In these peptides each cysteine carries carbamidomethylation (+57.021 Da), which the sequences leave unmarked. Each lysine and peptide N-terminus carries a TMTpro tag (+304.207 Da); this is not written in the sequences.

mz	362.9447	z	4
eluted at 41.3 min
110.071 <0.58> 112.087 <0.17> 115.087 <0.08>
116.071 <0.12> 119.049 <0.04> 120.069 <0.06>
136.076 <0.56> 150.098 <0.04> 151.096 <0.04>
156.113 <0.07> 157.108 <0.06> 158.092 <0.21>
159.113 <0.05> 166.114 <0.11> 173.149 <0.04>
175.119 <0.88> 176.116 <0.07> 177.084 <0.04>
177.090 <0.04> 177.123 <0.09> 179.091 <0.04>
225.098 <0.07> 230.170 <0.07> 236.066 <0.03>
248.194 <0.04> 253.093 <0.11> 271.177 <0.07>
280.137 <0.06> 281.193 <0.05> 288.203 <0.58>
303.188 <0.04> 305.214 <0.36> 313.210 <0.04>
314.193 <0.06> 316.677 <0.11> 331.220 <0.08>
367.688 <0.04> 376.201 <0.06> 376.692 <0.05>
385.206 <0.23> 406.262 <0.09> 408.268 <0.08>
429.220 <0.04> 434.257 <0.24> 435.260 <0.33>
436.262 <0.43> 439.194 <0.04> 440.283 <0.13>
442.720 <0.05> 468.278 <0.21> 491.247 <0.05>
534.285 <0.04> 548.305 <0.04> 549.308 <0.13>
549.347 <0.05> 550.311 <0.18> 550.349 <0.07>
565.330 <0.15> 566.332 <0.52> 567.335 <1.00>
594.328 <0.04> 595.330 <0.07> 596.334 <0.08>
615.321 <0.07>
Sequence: YPDHSVDRR
Reliability: almost certain
Chemical formula: C56[13C]7H98N18[15N]2O19; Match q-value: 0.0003; Protein: Scaffold attachment factor B1 (SAFB, Q15424); Species: Homo sapiens; Measured neutral mass: 1447.750 Da; Residues whose order the peaks leave open: S5-D7
Peak assignments: 175.119 y(1); 331.220 y(2); 166.114 y(2)^2; 316.677 y(5)^2; 385.206 y(6)^2; 442.720 y(7)^2; 491.247 y(8)^2; 468.278 b(1); 565.330 b(2); 157.108 y(1)-18; 158.092 y(1)-17; 313.210 y(2)-18; 314.193 y(2)-17; 429.220 y(3)-17; 615.321 y(5)-17; 376.201 y(6)-18^2; 376.692 y(6)-17^2; 440.283 a(1); 439.194 internal DHSV; 110.071 H immonium; 112.087 R-17 immonium; 136.076 Y immonium; 305.214 whole tag

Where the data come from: Sample source (organism): Homo sapiens. The peptides come from proteins digested with trypsin. The instrument in this experiment was Orbitrap Exploris 480; ions were fragmented by HCD.